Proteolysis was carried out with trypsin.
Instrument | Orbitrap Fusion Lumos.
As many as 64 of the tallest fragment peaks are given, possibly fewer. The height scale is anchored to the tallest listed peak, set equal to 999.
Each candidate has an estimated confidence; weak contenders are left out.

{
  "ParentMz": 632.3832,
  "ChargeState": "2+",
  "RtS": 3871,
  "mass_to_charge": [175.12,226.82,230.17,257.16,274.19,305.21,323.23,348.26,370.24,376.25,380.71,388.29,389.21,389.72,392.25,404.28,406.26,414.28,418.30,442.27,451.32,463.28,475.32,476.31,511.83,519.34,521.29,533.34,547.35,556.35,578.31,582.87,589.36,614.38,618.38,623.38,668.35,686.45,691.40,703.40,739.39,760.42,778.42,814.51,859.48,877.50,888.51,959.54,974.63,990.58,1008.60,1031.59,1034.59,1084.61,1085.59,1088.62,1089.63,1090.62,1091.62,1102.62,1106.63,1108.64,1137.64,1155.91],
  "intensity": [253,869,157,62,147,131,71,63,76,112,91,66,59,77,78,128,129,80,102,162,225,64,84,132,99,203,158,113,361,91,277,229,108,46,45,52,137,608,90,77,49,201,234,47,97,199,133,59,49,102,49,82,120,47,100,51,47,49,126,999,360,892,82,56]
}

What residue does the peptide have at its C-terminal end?
Arginine, symbol R.

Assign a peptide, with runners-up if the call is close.
1) [TMTpro]-ASDISVLVR: 99%

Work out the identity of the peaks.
[(175.12, "y1"), (274.19, "y2"), (686.45, "y6"), (888.51, "y8"), (376.25, "b1"), (463.28, "b2"), (578.31, "b3"), (691.40, "b4"), (778.42, "b5"), (877.50, "b6"), (990.58, "b7"), (1089.63, "b8"), (257.16, "y2-NH3"), (370.24, "y3-NH3"), (556.35, "y5-NH3"), (760.42, "b5-H2O"), (859.48, "b6-H2O"), (348.26, "a1"), (623.38, "prec-H2O^2"), (305.21, "intact tag")]